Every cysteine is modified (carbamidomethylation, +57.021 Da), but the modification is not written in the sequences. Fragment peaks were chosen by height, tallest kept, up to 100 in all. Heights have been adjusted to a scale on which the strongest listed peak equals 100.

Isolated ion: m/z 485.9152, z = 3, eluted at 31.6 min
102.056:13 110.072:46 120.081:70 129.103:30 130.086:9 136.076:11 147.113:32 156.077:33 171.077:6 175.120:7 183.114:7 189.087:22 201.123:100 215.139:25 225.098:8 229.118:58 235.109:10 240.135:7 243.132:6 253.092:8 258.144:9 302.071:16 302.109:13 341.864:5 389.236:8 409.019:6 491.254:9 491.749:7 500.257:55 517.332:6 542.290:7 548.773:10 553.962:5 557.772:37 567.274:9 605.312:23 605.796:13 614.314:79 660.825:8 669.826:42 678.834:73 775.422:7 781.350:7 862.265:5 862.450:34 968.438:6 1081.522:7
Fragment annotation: 102.056 [immonium E] | 110.072 [immonium H] | 129.103 [y(1)-H2O] | 130.086 [y(1)-NH3] | 147.113 [y(1)] | 201.123 [a(2)] | 215.139 [EI-CO internal] | 225.098 [HS internal] | 229.118 [b(2)] | 243.132 [EI internal] | 253.092 [DH internal] | 258.144 [y(2)-H2O] | 389.236 [y(3)] | 491.254 [y(8)-H2O^2] | 491.749 [y(8)-NH3^2] | 500.257 [y(8)^2] | 517.332 [y(4)] | 548.773 [y(9)-H2O^2] | 557.772 [y(9)^2] | 605.312 [y(10)-H2O^2] | 605.796 [y(10)-NH3^2] | 614.314 [y(10)^2] | 669.826 [y(11)-H2O^2] | 678.834 [y(11)^2] | 775.422 [y(6)] | 862.450 [y(7)]
Sequences that fit:
* VEIDHSEEKLEK [99%]
Mods: none
Elemental formula: C62H102N16O24
Precursor mass error: -1.0 ppm
Bonds covered: 9 of 11
Observed mass: 1454.724 Da
Order taken from the database: L10-E11

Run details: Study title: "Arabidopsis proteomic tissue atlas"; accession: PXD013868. Origin (species): Arabidopsis thaliana. Sample conditions: strain: Columbia-0; genotype: wild type. Digest: trypsin. Instrument: Q Exactive HF, HCD.